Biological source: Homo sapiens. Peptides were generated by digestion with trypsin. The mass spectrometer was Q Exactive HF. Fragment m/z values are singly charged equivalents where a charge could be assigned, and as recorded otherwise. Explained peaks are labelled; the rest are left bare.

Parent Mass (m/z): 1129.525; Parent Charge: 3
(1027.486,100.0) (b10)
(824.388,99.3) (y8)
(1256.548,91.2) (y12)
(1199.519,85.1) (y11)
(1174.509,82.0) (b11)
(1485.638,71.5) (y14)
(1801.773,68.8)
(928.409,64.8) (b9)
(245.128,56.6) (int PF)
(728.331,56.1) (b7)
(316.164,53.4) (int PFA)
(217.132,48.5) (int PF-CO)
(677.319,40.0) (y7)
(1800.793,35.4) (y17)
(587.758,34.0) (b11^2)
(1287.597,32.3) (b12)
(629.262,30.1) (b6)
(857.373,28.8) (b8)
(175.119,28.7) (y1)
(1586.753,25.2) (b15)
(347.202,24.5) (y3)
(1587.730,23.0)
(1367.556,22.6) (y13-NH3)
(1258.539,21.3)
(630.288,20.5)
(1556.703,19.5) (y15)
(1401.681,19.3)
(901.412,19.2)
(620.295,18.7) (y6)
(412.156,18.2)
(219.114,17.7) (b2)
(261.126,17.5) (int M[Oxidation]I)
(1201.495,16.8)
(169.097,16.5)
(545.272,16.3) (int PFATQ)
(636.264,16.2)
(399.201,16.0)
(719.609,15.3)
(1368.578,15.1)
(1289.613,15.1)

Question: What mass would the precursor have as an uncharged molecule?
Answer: Neutral mass: 3385.553 Da; formula: (m/z − 1.00728) × 3.

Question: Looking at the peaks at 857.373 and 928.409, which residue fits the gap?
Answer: The observed gap, 71.036, agrees with the residue mass of alanine (A), 71.037.

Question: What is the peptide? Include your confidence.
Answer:
* AFSDAHVEAVM[Oxidation]ILGEPFATQGPYDFGSGETAR (prob. 99%)

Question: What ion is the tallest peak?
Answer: You are looking at b10 at m/z 1027.486, which corresponds to the first 10 residues (AFSDAHVEAV), charge 1+.

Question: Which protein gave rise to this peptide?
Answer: Atypical kinase COQ8B, mitochondrial (COQ8B, Q96D53), residues 433 to 464.

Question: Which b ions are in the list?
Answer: b2, b6, b7, b8, b9, b10, b11, b12 and b15.